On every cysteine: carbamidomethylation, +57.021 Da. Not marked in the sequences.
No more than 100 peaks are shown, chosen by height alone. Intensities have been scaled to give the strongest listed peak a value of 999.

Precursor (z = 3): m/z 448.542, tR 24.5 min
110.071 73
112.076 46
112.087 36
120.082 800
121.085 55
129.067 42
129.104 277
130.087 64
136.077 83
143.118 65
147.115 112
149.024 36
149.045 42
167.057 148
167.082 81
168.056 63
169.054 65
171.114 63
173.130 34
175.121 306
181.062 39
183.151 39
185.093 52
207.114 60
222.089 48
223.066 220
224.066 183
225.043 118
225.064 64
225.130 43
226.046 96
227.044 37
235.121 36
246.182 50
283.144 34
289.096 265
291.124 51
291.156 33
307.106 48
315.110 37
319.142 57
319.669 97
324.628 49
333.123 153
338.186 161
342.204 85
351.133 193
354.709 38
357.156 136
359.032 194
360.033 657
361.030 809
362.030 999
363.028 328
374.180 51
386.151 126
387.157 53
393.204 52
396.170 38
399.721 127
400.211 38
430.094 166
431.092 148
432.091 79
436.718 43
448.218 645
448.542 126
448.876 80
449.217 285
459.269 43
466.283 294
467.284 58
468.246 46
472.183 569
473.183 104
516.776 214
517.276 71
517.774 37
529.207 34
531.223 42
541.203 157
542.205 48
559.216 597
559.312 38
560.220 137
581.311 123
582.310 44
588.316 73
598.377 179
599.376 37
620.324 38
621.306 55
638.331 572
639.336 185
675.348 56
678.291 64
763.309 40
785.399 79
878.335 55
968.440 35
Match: [Formyl]-RGDDSFGDKYR
Certainty: 0.85
Alternative assignments: nothing close
Mods: formylation on the N-terminus
Molecular formula: C56H82N18O21
Matched intensity: 37%
Bonds covered: 8 of 10
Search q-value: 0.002
Protein: Eukaryotic translation initiation factor 4B (EIF4B, P23588)
Location: 215-225
Observed mass: 1342.604 Da
Labelled peaks: 112.087 imm R-NH3, 120.082 imm F, 121.085 imm F isotope, 136.077 imm Y, 175.121 y1, 225.130 y3-NH3²⁺, 291.156 y4²⁺, 319.669 y5²⁺, 338.186 y2, 357.156 b3, 393.204 y6²⁺, 436.718 y7²⁺, 448.542 precursor³⁺, 448.876 precursor³⁺ isotope, 466.283 y3, 467.284 y3 isotope, 472.183 b4, 473.183 b4 isotope, 531.223 a5, 541.203 b5-H2O, 542.205 b5-H2O isotope, 559.216 b5, 560.220 b5 isotope, 581.311 y4, 582.310 y4 isotope, 620.324 y5-H2O, 621.306 y5-NH3, 638.331 y5, 639.336 y5 isotope, 763.309 b7, 785.399 y6, 878.335 b8

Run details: Sample source (organism): Homo sapiens. Recorded for this sample: strain: HEK293T; material: cells; extract: anti-Flag M2 immunoprecipitate, SDS-PAGE gel; method: LCQ Classic ion trap MS/MS. Proteolytic enzyme: trypsin. Fragment ions were generated by HCD.